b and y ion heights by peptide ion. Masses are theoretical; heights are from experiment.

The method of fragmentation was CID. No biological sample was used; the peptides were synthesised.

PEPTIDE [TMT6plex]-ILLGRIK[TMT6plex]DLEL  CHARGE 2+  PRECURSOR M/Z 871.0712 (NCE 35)
[343.254, 3] b1
[456.338, 3] b2
[569.422, 2] b3
[626.444, 4] b4
[626.947, 3] b7 2+
[684.461, 100] b8 2+
[741.003, 7] b9 2+
[782.545, 2] b5
[805.524, 18] b10 2+
[846.513, 1] y5
[959.597, 1] y6
[1172.720, 2] y8
[1285.804, 2] y9
[1398.888, 3] y10

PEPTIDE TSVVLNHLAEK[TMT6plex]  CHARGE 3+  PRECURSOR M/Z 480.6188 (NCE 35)
[189.087, 8] b2
[288.155, 8] b3
[288.681, 1] y3 2+
[345.223, 2] y4 2+
[376.276, 15] y1
[387.224, 7] b4
[413.753, 6] y5 2+
[432.751, 8] b8 2+
[468.269, 27] b9 2+
[470.774, 36] y6 2+
[500.308, 3] b5
[505.318, 22] y2
[527.316, 52] y7 2+
[532.790, 3] b10 2+
[576.355, 11] y3
[576.851, 100] y8 2+
[626.385, 96] y9 2+
[669.901, 7] y10 2+
[751.410, 2] b7
[935.531, 1] b9

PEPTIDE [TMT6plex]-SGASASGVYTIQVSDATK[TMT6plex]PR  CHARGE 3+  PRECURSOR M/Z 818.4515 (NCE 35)
[272.172, 7] y2
[315.218, 3] y3 2+
[317.202, 4] b1
[365.742, 7] y4 2+
[374.224, 11] b2
[401.261, 100] y5 2+
[445.261, 6] b3
[458.774, 5] y6 2+
[502.290, 7] y7 2+
[532.293, 14] b4
[551.825, 8] y8 2+
[603.330, 39] b5
[615.854, 27] y9 2+
[629.430, 19] y3
[672.396, 10] y10 2+
[690.362, 16] b6
[722.920, 33] y11 2+
[730.477, 28] y4
[747.383, 64] b7
[801.514, 70] y5
[804.451, 13] y12 2+
[846.452, 90] b8
[853.986, 5] y13 2+
[882.496, 7] y14 2+
[916.541, 33] y6
[926.012, 16] y15 2+
[961.531, 23] y16 2+
[1003.573, 78] y7
[1005.047, 37] y17 2+
[1009.515, 37] b9
[1040.565, 4] y18 2+
[1069.076, 18] y19 2+
[1091.591, 36] b18 2+
[1102.642, 52] y8
[1110.563, 38] b10
[1140.118, 10] b19 2+
[1223.647, 12] b11
[1230.700, 44] y9
[1343.784, 7] y10
[1351.706, 3] b12
[1444.832, 7] y11
[1450.774, 5] b13
[1607.895, 4] y12
[1652.833, 24] b15

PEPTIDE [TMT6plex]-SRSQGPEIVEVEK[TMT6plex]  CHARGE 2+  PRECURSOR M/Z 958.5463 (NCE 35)
[317.202, 2] b1
[376.276, 69] y1
[473.303, 17] b2
[486.259, 11] b7 2+
[505.318, 49] y2
[542.801, 8] b8 2+
[560.335, 6] b3
[586.342, 2] y8 2+
[592.335, 10] b9 2+
[604.387, 76] y3
[614.853, 1] y9 2+
[656.857, 37] b10 2+
[678.882, 1] y10 2+
[688.394, 11] b4
[706.391, 23] b11 2+
[722.398, 2] y11 2+
[733.429, 43] y4
[745.415, 14] b5
[770.912, 37] b12 2+
[800.449, 16] y12 2+
[832.498, 37] y5
[842.468, 10] b6
[945.582, 44] y6
[971.511, 56] b7
[1074.624, 3] y7
[1084.595, 25] b8
[1171.677, 28] y8
[1183.663, 34] b9
[1228.699, 37] y9
[1312.706, 93] b10
[1356.757, 8] y10
[1411.774, 33] b11
[1443.789, 30] y11
[1540.817, 100] b12
[1599.890, 3] y12

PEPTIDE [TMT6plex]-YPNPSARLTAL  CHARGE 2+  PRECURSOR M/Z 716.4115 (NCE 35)
[366.224, 2] y7 2+
[393.234, 39] b1
[471.772, 2] y9 2+
[490.286, 2] b2
[508.280, 10] b7 2+
[520.298, 1] y10 2+
[564.822, 3] b8 2+
[573.372, 2] y5
[604.329, 11] b3
[615.346, 7] b9 2+
[644.409, 2] y6
[650.864, 14] b10 2+
[701.382, 2] b4
[731.441, 1] y7
[788.414, 2] b5
[828.494, 12] y8
[859.451, 4] b6
[942.537, 2] y9
[1039.589, 100] y10

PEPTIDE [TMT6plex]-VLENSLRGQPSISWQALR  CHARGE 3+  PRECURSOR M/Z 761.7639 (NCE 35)
[288.203, 3] y2
[329.239, 18] b1
[359.240, 3] y3
[437.251, 2] y7 2+
[442.323, 13] b2
[487.299, 7] y4
[521.316, 30] b7 2+
[529.293, 13] y9 2+
[549.827, 5] b8 2+
[571.365, 28] b3
[613.856, 34] b9 2+
[621.833, 3] y11 2+
[662.383, 5] b10 2+
[673.378, 7] y5
[685.408, 10] b4
[699.884, 11] y12 2+
[705.899, 31] b11 2+
[772.440, 16] b5
[799.942, 13] y14 2+
[805.957, 31] b13 2+
[856.963, 72] y15 2+
[873.494, 13] y7
[885.524, 16] b6
[898.996, 18] b14 2+
[921.484, 25] y16 2+
[960.526, 10] y8
[963.026, 61] b15 2+
[978.026, 100] y17 2+
[998.544, 71] b16 2+
[1041.625, 7] b7
[1055.086, 31] b17 2+
[1057.579, 46] y9
[1098.647, 3] b8
[1185.637, 5] y10
[1226.705, 5] b9
[1242.659, 18] y11
[1523.874, 3] b12

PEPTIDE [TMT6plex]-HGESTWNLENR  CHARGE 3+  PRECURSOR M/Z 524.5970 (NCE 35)
[175.119, 9] y1
[277.150, 21] b3 2+
[289.162, 24] y2
[320.666, 15] b4 2+
[323.169, 9] y5 2+
[367.229, 9] b1
[371.190, 21] b5 2+
[416.209, 33] y6 2+
[418.204, 70] y3
[424.251, 6] b2
[464.230, 58] b6 2+
[510.249, 48] y8 2+
[531.289, 39] y4
[553.293, 21] b3
[574.770, 3] y9 2+
[577.793, 85] b8 2+
[603.281, 6] y10 2+
[640.325, 18] b4
[642.315, 27] b9 2+
[645.331, 100] y5
[699.336, 9] b10 2+
[741.373, 45] b5
[831.411, 27] y6
[927.452, 6] b6

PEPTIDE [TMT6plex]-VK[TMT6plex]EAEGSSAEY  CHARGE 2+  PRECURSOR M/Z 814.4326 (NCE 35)
[329.239, 3] b1
[508.313, 19] b5 2+
[536.824, 5] b6 2+
[580.340, 12] b7 2+
[623.856, 26] b8 2+
[650.317, 22] y10 2+
[659.374, 32] b9 2+
[686.497, 4] b2
[723.896, 100] b10 2+
[886.576, 4] b4
[1015.619, 8] b5
[1072.640, 2] b6
[1159.672, 3] b7
[1246.704, 2] b8
[1299.627, 5] y10
[1317.741, 2] b9